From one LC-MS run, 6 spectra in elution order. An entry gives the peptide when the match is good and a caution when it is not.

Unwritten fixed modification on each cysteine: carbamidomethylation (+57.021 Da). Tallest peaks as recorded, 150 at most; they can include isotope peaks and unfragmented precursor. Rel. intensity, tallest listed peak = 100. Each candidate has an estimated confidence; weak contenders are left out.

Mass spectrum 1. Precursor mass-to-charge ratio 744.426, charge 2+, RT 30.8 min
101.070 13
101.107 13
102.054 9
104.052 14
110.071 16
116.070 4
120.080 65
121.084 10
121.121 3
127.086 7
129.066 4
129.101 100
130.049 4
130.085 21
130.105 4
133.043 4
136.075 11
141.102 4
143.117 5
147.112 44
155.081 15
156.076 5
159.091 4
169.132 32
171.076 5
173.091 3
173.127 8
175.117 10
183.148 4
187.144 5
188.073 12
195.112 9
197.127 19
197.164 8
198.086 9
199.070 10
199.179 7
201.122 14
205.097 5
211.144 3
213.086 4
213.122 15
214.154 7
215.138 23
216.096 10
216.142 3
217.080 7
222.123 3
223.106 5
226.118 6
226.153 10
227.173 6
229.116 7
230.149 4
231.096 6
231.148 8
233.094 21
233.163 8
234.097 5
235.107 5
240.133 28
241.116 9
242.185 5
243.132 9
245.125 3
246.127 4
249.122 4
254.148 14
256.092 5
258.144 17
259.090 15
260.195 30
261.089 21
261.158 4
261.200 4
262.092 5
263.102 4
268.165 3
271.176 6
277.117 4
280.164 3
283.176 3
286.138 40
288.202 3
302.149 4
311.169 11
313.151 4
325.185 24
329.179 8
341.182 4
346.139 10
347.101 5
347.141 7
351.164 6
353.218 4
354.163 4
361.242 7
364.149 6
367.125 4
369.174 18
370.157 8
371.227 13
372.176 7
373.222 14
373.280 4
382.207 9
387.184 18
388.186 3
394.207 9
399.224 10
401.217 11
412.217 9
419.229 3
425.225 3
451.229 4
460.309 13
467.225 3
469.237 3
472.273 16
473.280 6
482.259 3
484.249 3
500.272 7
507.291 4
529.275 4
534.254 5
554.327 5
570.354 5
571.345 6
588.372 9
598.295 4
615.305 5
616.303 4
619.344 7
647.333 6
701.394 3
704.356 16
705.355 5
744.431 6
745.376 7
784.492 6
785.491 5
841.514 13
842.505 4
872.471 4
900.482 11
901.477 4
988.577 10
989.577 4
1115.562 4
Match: KEEIFGPVQSILK
Match probability: 99%
Other candidates: none in contention
Calculated monoisotopic mass: 1486.8395 Da | Explained intensity: 48% | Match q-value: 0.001 | Observed mass: 1486.837 Da
Explained peaks:
* 129.101 = y1-H2O
* 120.080 = Imm-F
* 147.112 = y1
* 260.195 = y2
* 240.133 = b2-H2O
* 325.185 = int PVQ
* 130.085 = y1-NH3
* 369.174 = b3-H2O
* 387.184 = b3
* 258.144 = b2
* 704.356 = b6
* 472.273 = a4
* 254.148 = int GPV
* 101.070 = Imm-Q
* 101.107 = a1
* 841.514 = y8
* 460.309 = y4
* 311.169 = int QSI-H2O
* 401.217 = b7++
* 900.482 = b8
* 121.084 = Imm-F isotope
* 988.577 = y9
* 412.217 = int PVQS
* 588.372 = y5
* 241.116 = b2-NH3
* 382.207 = int GPVQ
* 102.054 = Imm-E
* 370.157 = b3-NH3
* 329.179 = int QSI
* 500.272 = b4
* 619.344 = a5
* 372.176 = int EEI
* 473.280 = a4 isotope
* 784.492 = y7
* 571.345 = y5-NH3
* 647.333 = b5
* 785.491 = y7 isotope
* 570.354 = y5-H2O
* 705.355 = b6 isotope
* 242.185 = y2-H2O
* 302.149 = int FGP
* 130.105 = y1-H2O isotope
* 1115.562 = b10
* 261.200 = y2 isotope
* 373.280 = y3
* 354.163 = int EEI-H2O
* 230.149 = a2
* 989.577 = y9 isotope
* 482.259 = b4-H2O
* 388.186 = b3 isotope

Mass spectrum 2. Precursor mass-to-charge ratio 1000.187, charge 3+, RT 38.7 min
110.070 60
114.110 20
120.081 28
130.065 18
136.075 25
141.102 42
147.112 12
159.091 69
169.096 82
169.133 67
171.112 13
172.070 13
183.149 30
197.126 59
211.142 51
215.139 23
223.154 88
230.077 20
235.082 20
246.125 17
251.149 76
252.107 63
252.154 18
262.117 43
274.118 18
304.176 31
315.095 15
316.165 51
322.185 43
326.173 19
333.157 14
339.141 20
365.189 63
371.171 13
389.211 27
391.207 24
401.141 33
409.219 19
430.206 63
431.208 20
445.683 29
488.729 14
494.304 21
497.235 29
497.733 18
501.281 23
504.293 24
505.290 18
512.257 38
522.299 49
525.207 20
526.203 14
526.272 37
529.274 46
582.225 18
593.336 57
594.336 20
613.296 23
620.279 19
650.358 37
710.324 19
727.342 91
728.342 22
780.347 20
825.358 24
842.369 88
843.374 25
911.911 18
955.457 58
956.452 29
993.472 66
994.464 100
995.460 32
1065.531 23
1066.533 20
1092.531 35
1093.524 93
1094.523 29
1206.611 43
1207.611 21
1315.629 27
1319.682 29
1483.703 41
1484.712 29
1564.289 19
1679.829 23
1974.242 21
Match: HIASLAGNNDVILPVPAFNVIN(deam)GGSHAGNK with an M+1 precursor
Match probability: 90%
Other candidates: none in contention
Calculated monoisotopic mass: 2996.5468 Da | Explained intensity: 65% | Source protein: Enolase (CSKR_100503, A0A8T1M165) | Protein's organism: Clonorchis sinensis | Observed mass: 2997.539 Da (M+1 peak)
Explained peaks:
* 727.342 = y8
* 223.154 = a2
* 842.369 = y9
* 169.096 = int PA
* 251.149 = b2
* 169.133 = int PV-CO
* 993.472 = b10
* 430.206 = int PAFN
* 110.070 = Imm-H
* 197.126 = int PV
* 955.457 = y10
* 593.336 = b6
* 316.165 = int PAF
* 211.142 = int LP
* 522.299 = b5
* 529.274 = int PAFNV
* 322.185 = b3
* 262.117 = int FN
* 141.102 = int PA-CO
* 1483.703 = y15
* 650.358 = b7
* 526.272 = y5
* 1092.531 = b11
* 401.141 = int GNND
* 304.176 = b3-H2O
* 183.149 = int LP-CO
* 956.452 = y10 isotope
* 497.235 = b10++
* 1484.712 = y15 isotope
* 120.081 = Imm-F
* 389.211 = y4
* 1315.629 = y13
* 843.374 = y9 isotope
* 391.207 = b4-H2O
* 504.293 = b5-H2O
* 825.358 = y9-NH3
* 1679.829 = y17
* 613.296 = y6
* 728.342 = y8 isotope
* 494.304 = a5
* 230.077 = int ND
* 431.208 = int PAFN isotope
* 339.141 = int GGSH
* 594.336 = b6 isotope
* 409.219 = b4
* 710.324 = y8-NH3
* 252.154 = b2 isotope
* 497.733 = b10++ isotope
* 488.729 = b10-NH3++
* 172.070 = int GN
* 147.112 = y1

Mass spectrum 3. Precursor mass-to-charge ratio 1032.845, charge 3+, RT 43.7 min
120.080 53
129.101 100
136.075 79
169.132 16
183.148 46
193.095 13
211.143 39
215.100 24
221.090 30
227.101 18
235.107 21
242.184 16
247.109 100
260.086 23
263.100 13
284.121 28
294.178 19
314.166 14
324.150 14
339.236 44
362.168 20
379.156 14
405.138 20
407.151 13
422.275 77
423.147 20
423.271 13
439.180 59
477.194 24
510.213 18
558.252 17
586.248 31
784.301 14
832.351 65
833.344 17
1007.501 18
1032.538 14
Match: YGSDFVDVIPLKPGEPEPPVKPPEDFPM
Match probability: 60%
Other candidates: none in contention
Observed mass: 3095.513 Da
Explained peaks:
* 247.109 = y2
* 136.075 = Imm-Y
* 422.275 = int PPVK
* 832.351 = y7
* 439.180 = int PPED
* 120.080 = Imm-F
* 339.236 = int PLK
* 586.248 = int PPEDF
* 221.090 = b2
* 284.121 = int PGE
* 477.194 = int DFVD
* 260.086 = int GSD
* 423.147 = b4
* 362.168 = int DFV
* 405.138 = b4-H2O
* 294.178 = int PPV
* 510.213 = int PGEPE
* 314.166 = int VDV
* 784.301 = b7
* 324.150 = int PEP
* 407.151 = int GSDF
* 193.095 = a2

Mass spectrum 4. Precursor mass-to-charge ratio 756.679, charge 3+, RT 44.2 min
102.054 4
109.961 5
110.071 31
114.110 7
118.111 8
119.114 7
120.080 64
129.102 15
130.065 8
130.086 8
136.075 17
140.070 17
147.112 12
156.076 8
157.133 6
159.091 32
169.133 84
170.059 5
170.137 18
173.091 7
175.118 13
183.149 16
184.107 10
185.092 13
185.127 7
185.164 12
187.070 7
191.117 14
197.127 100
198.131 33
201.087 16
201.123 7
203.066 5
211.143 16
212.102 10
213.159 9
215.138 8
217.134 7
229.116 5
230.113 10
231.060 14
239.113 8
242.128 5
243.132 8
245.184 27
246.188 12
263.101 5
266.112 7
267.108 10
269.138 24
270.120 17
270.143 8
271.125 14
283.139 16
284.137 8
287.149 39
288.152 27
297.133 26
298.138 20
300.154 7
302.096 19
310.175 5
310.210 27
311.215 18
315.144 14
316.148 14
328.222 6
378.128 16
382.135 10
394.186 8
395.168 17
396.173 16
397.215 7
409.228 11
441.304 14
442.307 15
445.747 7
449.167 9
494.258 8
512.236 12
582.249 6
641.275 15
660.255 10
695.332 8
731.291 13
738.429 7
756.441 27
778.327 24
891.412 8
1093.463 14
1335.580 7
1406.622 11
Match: QTAFDDALAELDSLHEDSYK
Match probability: 99%
Other candidates: none in contention
Calculated monoisotopic mass: 2267.0230 Da | Explained intensity: 29% | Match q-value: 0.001 | Observed mass: 2267.015 Da
Explained peaks:
* 120.080 = Imm-F
* 110.071 = Imm-H
* 778.327 = y6
* 298.138 = int LDS-H2O
* 302.096 = int DDA
* 136.075 = Imm-Y
* 378.128 = int FDD
* 283.139 = b3-H2O
* 641.275 = y5
* 129.102 = y1-H2O
* 1093.463 = y9
* 316.148 = int LDS
* 731.291 = b7-H2O
* 512.236 = y4
* 147.112 = y1
* 1406.622 = y12
* 382.135 = int HED
* 660.255 = b6-H2O
* 212.102 = b2-H2O
* 230.113 = b2
* 449.167 = int AFDD
* 130.086 = y1-NH3
* 891.412 = y7
* 397.215 = y3
* 1335.580 = y11
* 300.154 = int DAL
* 310.175 = y2
* 102.054 = Imm-E

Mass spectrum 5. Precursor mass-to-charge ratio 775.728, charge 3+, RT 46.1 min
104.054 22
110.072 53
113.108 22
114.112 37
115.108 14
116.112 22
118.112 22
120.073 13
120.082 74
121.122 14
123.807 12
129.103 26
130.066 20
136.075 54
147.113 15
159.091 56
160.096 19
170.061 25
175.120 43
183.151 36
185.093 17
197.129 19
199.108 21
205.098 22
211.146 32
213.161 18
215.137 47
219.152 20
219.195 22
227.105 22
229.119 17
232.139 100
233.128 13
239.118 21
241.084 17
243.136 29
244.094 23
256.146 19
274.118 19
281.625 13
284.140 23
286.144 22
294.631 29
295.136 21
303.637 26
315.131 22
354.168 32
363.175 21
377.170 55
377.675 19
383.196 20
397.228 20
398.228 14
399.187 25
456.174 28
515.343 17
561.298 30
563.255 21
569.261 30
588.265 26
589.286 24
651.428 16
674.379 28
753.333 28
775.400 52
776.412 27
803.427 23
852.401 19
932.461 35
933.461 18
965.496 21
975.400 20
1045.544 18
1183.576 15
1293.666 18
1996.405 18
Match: HTEHTFVLGQELEELTLDGR with an M+1 precursor
Match probability: 90%
Other candidates: none in contention
Calculated monoisotopic mass: 2323.1444 Da | Explained intensity: 36% | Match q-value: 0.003 | Observed mass: 2324.162 Da (M+1 peak)
Explained peaks:
* 232.139 = y2
* 120.082 = Imm-F
* 377.170 = b6++
* 110.072 = Imm-H
* 175.120 = y1
* 932.461 = y8
* 561.298 = y5
* 294.631 = b5-H2O++
* 674.379 = y6
* 753.333 = b6
* 303.637 = b5++
* 588.265 = b5-H2O
* 803.427 = y7
* 315.131 = int GQE
* 239.118 = b2
* 965.496 = b8
* 295.136 = b5-H2O++ isotope
* 377.675 = b6++ isotope
* 852.401 = b7
* 1045.544 = y9
* 933.461 = y8 isotope

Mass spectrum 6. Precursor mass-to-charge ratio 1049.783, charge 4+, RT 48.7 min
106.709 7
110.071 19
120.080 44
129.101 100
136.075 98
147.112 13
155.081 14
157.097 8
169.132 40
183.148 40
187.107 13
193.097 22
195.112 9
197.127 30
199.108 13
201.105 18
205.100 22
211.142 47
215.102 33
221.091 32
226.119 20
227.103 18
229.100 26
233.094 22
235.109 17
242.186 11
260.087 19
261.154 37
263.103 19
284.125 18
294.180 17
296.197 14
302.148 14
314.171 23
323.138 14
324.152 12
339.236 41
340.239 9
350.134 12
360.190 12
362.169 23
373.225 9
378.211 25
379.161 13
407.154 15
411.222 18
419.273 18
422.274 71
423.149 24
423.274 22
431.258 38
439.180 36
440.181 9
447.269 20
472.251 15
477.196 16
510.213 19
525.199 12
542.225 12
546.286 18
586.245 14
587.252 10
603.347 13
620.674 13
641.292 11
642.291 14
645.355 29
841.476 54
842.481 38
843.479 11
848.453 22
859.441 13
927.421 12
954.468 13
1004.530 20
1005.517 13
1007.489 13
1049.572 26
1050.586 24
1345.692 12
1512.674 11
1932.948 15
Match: YGSDFVDVIPLKPGEPEPPVKPPEDFPMIYPVVDGLNK with an M+1 precursor
Match probability: 90%
Other candidates: none in contention
Calculated monoisotopic mass: 4194.1275 Da | Explained intensity: 56% | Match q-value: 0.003 | Observed mass: 4195.103 Da (M+1 peak)
Explained peaks:
* 129.101 = y1-H2O
* 136.075 = Imm-Y
* 422.274 = int PPVK
* 841.476 = y8
* 120.080 = Imm-F
* 339.236 = int PLK
* 431.258 = y4
* 842.481 = y8 isotope
* 261.154 = y2
* 439.180 = int PPED
* 221.091 = b2
* 645.355 = y6
* 423.149 = b4
* 314.171 = y6-H2O++
* 362.169 = int DFV
* 193.097 = a2
* 423.274 = int PPVK isotope
* 1004.530 = y9
* 260.087 = int GSD
* 510.213 = int PGEPE
* 284.125 = int PGE
* 411.222 = int PVVD
* 546.286 = y5
* 294.180 = int PPV
* 477.196 = int DFVD
* 407.154 = int GSDF
* 586.245 = int PPEDF
* 296.197 = int PVV
* 147.112 = y1
* 954.468 = y26+++
* 324.152 = int PEP
* 1345.692 = y12
* 360.190 = int YPV
* 350.134 = int SDF
* 843.479 = y8 2nd isotope
* 587.252 = int PPEDF isotope
* 440.181 = int PPED isotope
* 340.239 = int PLK isotope

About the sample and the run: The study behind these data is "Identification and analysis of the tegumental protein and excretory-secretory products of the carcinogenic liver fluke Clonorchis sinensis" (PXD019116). The study's record names Rattus norvegicus and Clonorchis sinensis. Sample conditions: time: adult stage. Proteolysis was carried out with trypsin. The instrument in this experiment was LTQ Orbitrap Elite.